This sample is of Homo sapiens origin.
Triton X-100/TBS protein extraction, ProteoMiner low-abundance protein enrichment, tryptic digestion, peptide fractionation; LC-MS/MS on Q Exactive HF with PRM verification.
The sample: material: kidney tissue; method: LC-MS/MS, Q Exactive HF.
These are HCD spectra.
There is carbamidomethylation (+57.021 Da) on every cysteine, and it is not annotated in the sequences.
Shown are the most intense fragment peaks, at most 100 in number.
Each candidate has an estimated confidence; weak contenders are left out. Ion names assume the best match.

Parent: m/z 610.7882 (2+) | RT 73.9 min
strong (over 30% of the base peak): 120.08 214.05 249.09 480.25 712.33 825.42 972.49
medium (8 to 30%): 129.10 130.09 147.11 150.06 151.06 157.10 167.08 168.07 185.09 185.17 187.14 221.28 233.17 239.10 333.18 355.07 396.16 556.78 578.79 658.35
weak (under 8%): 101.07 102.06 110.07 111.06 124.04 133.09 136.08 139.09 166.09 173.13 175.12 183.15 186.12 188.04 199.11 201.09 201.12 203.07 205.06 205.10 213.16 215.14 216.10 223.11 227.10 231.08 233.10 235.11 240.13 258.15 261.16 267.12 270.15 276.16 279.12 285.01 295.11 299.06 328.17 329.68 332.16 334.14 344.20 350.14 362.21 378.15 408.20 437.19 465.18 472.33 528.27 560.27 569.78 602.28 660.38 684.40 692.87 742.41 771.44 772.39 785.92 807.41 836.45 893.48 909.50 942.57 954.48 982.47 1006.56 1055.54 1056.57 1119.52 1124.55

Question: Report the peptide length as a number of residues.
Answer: Number of residues: 10.

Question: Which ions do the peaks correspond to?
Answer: 147.11 -> y1 +K; 276.16 -> y2 +E; 333.18 -> y3 +G; 480.25 -> y4 +F; 712.33 -> y6 +TM; 825.42 -> y7 +L; 972.49 -> y8 +F; 1119.52 -> y9 +M(ox); 560.27 -> y9 2+; 249.09 -> b2 +TM(ox); 396.16 -> b3 +F; 129.10 -> y1-H2O; 130.09 -> y1-NH3; 258.15 -> y2-H2O; 807.41 -> y7-H2O; 954.48 -> y8-H2O; 528.27 -> y9-CH4SO 2+; 185.09 -> b2-CH4SO; 231.08 -> b2-H2O; 332.16 -> b3-CH4SO; 378.15 -> b3-H2O; 578.79 -> parent-CH4SO 2+; 187.14 -> internal LT-CO; 205.10 -> internal FG; 215.14 -> internal LT; 233.10 -> internal TM; 233.17 -> internal FL-CO; 261.16 -> internal FL; 267.12 -> internal M(ox)F-CO; 279.12 -> internal MF; 295.11 -> internal M(ox)F; 334.14 -> internal FGE; 344.20 -> internal FLT-H2O; 362.21 -> internal FLT; 408.20 -> internal M(ox)FL; 437.19 -> internal TMFG; 465.18 -> internal MFGE; 102.06 -> immonium E; 120.08 -> immonium F

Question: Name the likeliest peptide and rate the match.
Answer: TM(ox)FLTMFGEK
Confidence: 0.99

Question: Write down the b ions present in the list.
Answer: b2 and b3.

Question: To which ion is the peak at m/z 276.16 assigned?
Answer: The signal at m/z 276.16 corresponds to y2, namely the last 2 residues (EK), charge 1+.

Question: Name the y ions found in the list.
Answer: y1, y2, y3, y4, y6, y7, y8 and y9.

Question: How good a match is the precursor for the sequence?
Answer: From the calculated m/z, 610.7881, an error of +0.1 ppm follows.